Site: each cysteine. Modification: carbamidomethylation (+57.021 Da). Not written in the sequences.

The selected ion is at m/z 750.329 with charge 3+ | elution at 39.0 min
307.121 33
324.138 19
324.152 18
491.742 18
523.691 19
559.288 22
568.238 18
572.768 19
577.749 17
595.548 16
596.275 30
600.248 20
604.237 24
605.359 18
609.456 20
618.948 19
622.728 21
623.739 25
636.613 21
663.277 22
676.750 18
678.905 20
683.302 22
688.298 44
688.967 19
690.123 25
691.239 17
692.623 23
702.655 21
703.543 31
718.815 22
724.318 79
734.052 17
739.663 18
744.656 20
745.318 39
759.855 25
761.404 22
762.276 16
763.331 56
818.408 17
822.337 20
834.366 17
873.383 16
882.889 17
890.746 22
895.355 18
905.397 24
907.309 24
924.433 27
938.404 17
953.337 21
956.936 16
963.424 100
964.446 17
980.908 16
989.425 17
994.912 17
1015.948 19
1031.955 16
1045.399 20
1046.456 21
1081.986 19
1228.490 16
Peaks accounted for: 724.318 y6, 924.433 y8, 759.855 y13^2+, 963.424 y16^2+, 1031.955 y17^2+, 324.138 b2, 663.277 b10^2+, 763.331 b12^2+, 873.383 y15-NH3^2+, 744.656 prec-NH3^3+
First choice: WHYN(deam)EQSLHESLFGEESR
Confidence in the match: toss-up, 55%
Other possibilities: something else [toss-up, 45%]
Precursor neutral mass: 2247.965 Da

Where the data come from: Recorded for this sample: organism: Macaca fascicularis; material: sperm. Proteolysis: trypsin. Data were collected on timsTOF Pro.